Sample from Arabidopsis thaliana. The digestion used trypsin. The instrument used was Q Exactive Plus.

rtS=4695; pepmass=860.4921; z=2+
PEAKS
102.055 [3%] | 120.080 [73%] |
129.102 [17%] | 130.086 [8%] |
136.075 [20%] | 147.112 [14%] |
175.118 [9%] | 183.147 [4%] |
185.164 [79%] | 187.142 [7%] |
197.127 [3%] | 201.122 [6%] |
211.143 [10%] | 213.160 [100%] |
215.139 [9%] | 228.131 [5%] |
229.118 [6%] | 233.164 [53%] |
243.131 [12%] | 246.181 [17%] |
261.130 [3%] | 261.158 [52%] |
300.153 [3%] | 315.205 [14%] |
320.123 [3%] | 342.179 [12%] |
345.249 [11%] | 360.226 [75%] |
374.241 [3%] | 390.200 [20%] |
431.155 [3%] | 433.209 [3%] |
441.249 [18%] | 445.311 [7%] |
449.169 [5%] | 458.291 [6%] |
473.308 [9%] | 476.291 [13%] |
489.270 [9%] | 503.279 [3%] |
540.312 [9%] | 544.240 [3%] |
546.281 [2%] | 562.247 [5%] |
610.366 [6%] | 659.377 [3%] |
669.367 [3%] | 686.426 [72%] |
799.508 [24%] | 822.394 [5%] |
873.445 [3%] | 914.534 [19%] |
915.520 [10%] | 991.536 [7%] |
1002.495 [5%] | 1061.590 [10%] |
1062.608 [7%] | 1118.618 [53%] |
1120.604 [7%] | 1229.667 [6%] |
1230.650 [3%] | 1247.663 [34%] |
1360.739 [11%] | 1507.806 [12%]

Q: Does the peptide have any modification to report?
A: The answer is no.

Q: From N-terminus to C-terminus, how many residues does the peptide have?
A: The peptide has 15 residues.

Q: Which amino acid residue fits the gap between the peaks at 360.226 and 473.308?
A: Spacing 113.082 -> leucine or isoleucine (L/I), residue mass 113.084.

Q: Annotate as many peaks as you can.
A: y1 147.11, y2 246.18, y3 345.25, y4 476.29, y6 686.43, y7 799.51, y8 914.53, y9 1061.59, y10 1118.62, y11 1247.66, y12 1360.74, y13 1507.81, b2 213.16, b3 360.23, b4 473.31, b6 659.38, y1-H2O 129.10, y1-NH3 130.09, y11-H2O 1229.67, y11-NH3 1230.65, a2 185.16, internal IP-CO 183.15, internal DI-CO 201.12, internal IP 211.14, internal LE-CO 215.14, internal DI 229.12, internal IF-CO 233.16, internal LE 243.13, internal IF 261.16, internal LEG 300.15, internal GFD 320.12, internal IFL 374.24, internal FLE 390.20, internal GFDI 433.21, internal PLMV 441.25, imm E 102.06, imm F 120.08

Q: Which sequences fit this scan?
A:
#1 VIFLEGFDIPLMVVK | secure, 99%

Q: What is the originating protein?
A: Arginine--tRNA ligase, chloroplastic/mitochondrial (EMB1027, O23247), residues 353 to 367 (other genes whose proteins hold it: 3).